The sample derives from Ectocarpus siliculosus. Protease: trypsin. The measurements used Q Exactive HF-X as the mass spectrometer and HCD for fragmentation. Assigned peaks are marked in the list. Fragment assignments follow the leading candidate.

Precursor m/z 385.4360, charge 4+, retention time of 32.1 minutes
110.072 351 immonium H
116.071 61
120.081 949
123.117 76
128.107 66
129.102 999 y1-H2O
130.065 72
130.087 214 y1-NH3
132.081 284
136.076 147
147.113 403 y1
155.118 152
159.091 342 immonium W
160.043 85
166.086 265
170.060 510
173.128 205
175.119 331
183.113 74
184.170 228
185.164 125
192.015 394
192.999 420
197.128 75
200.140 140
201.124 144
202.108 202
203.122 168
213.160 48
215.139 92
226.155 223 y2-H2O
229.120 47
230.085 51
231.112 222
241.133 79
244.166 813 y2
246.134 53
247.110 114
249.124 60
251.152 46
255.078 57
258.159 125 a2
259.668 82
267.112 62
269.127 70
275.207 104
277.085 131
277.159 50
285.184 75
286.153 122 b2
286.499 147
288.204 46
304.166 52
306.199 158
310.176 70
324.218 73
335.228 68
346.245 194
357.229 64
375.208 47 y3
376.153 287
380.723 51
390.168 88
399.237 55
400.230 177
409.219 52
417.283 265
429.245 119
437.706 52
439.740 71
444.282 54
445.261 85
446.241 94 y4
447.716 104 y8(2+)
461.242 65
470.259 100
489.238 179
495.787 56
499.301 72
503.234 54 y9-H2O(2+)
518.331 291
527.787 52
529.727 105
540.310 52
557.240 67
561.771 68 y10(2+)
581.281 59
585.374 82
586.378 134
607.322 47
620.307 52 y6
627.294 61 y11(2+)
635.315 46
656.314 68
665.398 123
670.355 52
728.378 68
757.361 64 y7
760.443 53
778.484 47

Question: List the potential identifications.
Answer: WVMVEHHSSAMPK (confidence 99%)

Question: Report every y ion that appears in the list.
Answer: y1, y2, y3, y4, y6, y7, y8, y10 and y11.

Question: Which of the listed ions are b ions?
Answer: b2.